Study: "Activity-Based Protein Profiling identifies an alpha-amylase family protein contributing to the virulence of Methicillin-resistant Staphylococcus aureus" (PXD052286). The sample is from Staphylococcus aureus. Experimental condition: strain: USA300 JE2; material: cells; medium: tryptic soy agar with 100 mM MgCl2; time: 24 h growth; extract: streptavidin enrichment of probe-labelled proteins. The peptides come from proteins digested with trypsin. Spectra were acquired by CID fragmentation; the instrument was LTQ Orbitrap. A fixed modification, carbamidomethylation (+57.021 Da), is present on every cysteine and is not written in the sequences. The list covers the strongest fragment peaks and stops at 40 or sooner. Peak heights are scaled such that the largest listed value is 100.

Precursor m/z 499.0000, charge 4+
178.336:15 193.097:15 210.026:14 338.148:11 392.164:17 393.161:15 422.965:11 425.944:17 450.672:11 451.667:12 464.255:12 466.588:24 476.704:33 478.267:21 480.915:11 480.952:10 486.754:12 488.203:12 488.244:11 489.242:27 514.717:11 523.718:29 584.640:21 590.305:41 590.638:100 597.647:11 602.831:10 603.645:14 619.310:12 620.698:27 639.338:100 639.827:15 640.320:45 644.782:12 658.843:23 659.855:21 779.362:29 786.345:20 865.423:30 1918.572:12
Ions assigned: b6++ (338.148), y4 (478.267), b9++ (488.203), b10-H2O++ (514.717), b10++ (523.718), y11++ (602.831), y17+++ (619.310), b12++ (644.782), y12++ (659.855)
Candidates:
- HGVHDENEGAIEVKPYAK, 0.90
Elemental formula: C87H133N25O29 | Calculated mass: 1991.9701 Da | Bonds covered: 7 of 17 | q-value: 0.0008 | From protein: Oxygen-dependent choline dehydrogenase (betA, P60336) | Species: Staphylococcus aureus | Order taken from the database: G2-E6, E8-G9, I11-E12, V13-K14, P15-K18